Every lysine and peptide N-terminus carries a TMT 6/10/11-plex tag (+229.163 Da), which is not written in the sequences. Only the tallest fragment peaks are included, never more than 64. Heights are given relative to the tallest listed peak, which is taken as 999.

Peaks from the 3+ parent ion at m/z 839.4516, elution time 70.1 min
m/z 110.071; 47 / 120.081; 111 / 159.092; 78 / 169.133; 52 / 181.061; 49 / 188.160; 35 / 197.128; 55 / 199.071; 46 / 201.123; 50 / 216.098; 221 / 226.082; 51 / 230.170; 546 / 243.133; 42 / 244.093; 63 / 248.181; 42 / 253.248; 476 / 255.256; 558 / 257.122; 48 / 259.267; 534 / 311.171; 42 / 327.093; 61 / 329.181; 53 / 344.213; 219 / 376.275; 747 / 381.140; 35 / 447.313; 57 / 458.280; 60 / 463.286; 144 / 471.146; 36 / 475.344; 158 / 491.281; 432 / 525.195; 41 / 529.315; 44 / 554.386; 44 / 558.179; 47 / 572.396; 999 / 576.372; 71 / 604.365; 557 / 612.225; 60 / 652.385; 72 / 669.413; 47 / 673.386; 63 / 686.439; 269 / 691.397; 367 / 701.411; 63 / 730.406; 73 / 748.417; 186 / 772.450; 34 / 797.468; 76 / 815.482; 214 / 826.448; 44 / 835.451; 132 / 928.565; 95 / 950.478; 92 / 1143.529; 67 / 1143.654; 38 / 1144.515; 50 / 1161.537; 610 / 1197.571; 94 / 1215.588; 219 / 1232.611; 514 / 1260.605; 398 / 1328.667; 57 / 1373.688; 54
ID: unidentified

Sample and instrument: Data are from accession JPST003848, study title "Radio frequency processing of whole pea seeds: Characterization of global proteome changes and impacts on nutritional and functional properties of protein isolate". The sample derives from Lathyrus oleraceus subsp. oleraceus. Experimental condition: material: seed protein isolate. Protease: trypsin. The spectra were recorded on Q Exactive.